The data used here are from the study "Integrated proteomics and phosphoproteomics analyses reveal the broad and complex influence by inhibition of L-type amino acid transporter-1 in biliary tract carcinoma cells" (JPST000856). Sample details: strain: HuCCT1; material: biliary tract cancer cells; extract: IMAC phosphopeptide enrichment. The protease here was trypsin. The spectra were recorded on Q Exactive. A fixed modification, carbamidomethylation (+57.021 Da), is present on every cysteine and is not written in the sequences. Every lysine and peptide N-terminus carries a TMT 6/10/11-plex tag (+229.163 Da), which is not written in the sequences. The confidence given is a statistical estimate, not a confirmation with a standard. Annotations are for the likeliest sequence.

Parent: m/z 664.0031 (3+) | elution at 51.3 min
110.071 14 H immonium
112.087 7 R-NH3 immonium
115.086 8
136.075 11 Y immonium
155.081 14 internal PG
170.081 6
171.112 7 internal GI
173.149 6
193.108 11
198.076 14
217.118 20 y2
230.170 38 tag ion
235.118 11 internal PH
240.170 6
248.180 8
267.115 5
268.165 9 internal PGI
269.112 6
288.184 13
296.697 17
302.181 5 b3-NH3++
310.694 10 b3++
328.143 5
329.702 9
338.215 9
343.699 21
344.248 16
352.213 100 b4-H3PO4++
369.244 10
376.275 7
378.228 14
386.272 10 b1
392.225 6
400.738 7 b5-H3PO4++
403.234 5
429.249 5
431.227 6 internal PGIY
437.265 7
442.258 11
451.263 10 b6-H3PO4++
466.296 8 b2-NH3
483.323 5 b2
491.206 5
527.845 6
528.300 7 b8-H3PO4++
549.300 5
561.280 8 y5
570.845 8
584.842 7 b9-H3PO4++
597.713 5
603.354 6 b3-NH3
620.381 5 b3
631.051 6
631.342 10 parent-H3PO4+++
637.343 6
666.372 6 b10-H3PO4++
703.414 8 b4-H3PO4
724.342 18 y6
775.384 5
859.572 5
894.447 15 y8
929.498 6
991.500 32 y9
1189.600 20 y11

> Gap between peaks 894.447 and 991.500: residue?
Difference 97.053, in line with proline (P) (residue mass 97.053).

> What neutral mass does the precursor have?
1988.987 Da, found by subtracting 1.00728 from the m/z and multiplying the difference by 3.

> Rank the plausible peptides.
RPHT[Phospho]PTPGIYMGRPT
Estimated confidence: 99%

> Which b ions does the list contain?
b1, b2 and b3.

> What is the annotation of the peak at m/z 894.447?
Ion: y8. m/z: 894.447. Corresponds to the last 8 residues (GIYMGRPT), charge 1+.

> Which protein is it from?
Transformer-2 protein homolog beta (TRA2B, P62995), residues 198 to 212.

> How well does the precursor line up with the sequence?
Theoretical m/z = 664.0026, thus error = +0.8 ppm.